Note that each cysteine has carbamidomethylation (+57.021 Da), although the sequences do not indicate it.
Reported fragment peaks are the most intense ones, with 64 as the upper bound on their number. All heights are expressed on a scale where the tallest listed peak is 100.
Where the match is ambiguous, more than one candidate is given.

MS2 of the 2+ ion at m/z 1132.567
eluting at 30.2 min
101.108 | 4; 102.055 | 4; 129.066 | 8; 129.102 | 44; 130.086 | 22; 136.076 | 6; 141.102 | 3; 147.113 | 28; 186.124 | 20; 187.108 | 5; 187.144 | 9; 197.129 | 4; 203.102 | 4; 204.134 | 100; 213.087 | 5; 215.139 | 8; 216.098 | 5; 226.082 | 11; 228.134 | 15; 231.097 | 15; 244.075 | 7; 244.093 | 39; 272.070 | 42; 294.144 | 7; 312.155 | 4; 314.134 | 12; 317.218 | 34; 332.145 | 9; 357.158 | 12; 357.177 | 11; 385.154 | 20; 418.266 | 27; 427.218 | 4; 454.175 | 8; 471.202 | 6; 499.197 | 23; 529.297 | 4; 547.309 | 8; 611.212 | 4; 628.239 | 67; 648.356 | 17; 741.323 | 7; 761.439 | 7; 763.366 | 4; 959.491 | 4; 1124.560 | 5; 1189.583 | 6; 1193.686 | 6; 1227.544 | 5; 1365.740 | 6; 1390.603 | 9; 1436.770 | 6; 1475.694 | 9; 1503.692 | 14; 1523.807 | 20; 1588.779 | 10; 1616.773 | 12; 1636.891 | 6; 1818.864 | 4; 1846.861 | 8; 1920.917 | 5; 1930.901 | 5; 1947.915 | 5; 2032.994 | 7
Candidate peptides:
1. (pyro)-QCINEISAGDRYIITETLGK: 0.99
Modified residues: cyclisation to pyroglutamate on the N-terminus; Chemical formula: C97H158N26O34S; Calculated monoisotopic mass: 2263.1154 Da; Share of listed intensity explained: 93%; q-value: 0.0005; Source protein: Secretoglobin family 1A member 1 (LOC102150542, A0A3Q2HLK8); Protein positions: 64-83; Neutral mass: 2263.119 Da
Matched peaks: 204.134 (y2) | 628.239 (b5) | 129.102 (y1-H2O) | 272.070 (b2) | 244.093 (internal NE) | 317.218 (y3) | 147.113 (y1) | 418.266 (y4) | 499.197 (b4) | 130.086 (y1-NH3) | 385.154 (b3) | 186.124 (y2-H2O) | 1523.807 (y14) | 648.356 (y6) | 228.134 (internal IN) | 231.097 (internal TE) | 1503.692 (b13) | 357.158 (a3) | 314.134 (internal TET-H2O) | 1616.773 (b14) | 357.177 (internal INE) | 226.082 (internal NE-H2O) | 1588.779 (a14) | 187.144 (internal IT-CO) | 1390.603 (b12) | 332.145 (internal TET) | 1475.694 (a13) | 1846.861 (b16) | 129.066 (internal AG) | 547.309 (y5) | 215.139 (internal IT) | 244.075 (a2) | 741.323 (b6) | 761.439 (y7) | 1193.686 (y10) | 1365.740 (y12) | 1436.770 (y13) | 1636.891 (y15) | 471.202 (a4) | 136.076 (Imm-Y) | 1227.544 (b11) | 213.087 (internal TE-H2O) | 187.108 (y2-NH3) | 1947.915 (b17) | 216.098 (internal SAG) | 1818.864 (a16) | 101.108 (Imm-K) | 203.102 (internal TE-CO) | 611.212 (b5-NH3) | 102.055 (Imm-E) | 197.129 (internal IT-H2O) | 529.297 (y5-H2O)

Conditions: Organism(s): Equus caballus. Experimental condition: material: synovial fluid; extract: ProteoMiner depleted. Proteins were subjected to digestion with trypsin. Measurements were performed with Q Exactive as the instrument.